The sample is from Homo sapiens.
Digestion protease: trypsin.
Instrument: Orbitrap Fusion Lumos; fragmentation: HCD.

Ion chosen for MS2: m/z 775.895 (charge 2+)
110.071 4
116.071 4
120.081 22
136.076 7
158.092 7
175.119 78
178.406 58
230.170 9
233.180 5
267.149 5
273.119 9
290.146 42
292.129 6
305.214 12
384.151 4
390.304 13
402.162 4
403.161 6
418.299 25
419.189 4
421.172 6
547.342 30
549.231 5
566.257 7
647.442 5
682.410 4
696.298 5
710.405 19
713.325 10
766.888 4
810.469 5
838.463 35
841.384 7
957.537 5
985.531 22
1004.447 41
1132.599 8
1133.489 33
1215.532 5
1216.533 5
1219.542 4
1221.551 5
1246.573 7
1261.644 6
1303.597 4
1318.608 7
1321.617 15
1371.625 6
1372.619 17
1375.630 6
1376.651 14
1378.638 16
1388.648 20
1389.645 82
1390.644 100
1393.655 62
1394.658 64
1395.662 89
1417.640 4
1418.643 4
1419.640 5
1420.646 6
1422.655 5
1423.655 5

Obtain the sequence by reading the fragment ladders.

Taking the precursor at m/z 775.895 with its charge of 2+, we get a neutral mass of 1549.775 Da.

We read the y series from the C-terminus, starting from water plus a proton (19.018):
y1 175.119: +156.101 = R
y2 290.146: +115.027 = D
y3 419.189: +129.043 = E
y4 566.257: +147.068 = F
y5 713.325: +147.068 = F
y6 841.384: +128.059 = Q
y7 1004.447: +163.063 = Y
y8 1133.489: +129.042 = E
From the last y ion to the whole peptide (MH+): 417.29 = L/I with the terminal +304.21

b-ion series, N-terminus onward, starting at 1.007 (a proton):
b1 418.299: +417.292 = L/I with the terminal +304.21
b2 547.342: +129.043 = E
b3 710.405: +163.063 = Y
b4 838.463: +128.058 = Q
b5 985.531: +147.068 = F
b6 1132.599: +147.068 = F
b7 1261.644: +129.045 = E
How far from the last b ion to MH+ minus water? 271.13 = a gap that fits D + R (order open)

The matching sequence is (+304.21)-IEYQFFEDR, which has a calculated mass of 1549.774 Da. The steps do not tell L from I, so the letters chosen there are not shown by the ladders.

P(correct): 99%
Marked peaks:
  175.12 y1
  290.15 y2
  419.19 y3
  566.26 y4
  713.33 y5
  841.38 y6
  1004.45 y7
  1133.49 y8
  418.30 b1
  547.34 b2
  710.41 b3
  838.46 b4
  985.53 b5
  1132.60 b6
  1261.64 b7
  158.09 y1-NH3
  273.12 y2-NH3
  402.16 y3-NH3
  549.23 y4-NH3
  696.30 y5-NH3
  390.30 a1
  682.41 a3
  810.47 a4
  957.54 a5
  766.89 prec-H2O++
  292.13 int(YQ)
  403.16 int(EYQ-H2O)
  421.17 int(EYQ)
  120.08 immonium F
  136.08 immonium Y
  305.21 tag ion